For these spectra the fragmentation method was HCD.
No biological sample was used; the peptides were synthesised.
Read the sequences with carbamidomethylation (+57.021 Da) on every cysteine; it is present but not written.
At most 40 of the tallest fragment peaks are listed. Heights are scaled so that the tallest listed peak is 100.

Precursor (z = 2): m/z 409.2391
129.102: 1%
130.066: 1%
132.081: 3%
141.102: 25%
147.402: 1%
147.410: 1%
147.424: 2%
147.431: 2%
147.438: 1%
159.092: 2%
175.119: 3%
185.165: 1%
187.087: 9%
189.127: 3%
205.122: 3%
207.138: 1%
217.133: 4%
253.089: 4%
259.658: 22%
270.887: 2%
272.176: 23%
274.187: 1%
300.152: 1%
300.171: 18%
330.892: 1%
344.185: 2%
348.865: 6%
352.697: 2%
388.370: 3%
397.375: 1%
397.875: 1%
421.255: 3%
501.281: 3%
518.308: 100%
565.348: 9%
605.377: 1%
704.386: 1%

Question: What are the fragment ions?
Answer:
imm. W 159.092
y1 175.119
y4++ 259.658
a2 272.176
y2 274.187
b2 300.171
y5-NH3++ 344.185
y5++ 352.697
y3 421.255
y4-NH3 501.281
y4 518.308
y5 704.386

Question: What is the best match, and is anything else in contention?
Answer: {"LWPFVR": "firm, 98%"}

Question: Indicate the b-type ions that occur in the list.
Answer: b2.

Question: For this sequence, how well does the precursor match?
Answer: theoretical_mz=409.2396; error=-1.2 ppm.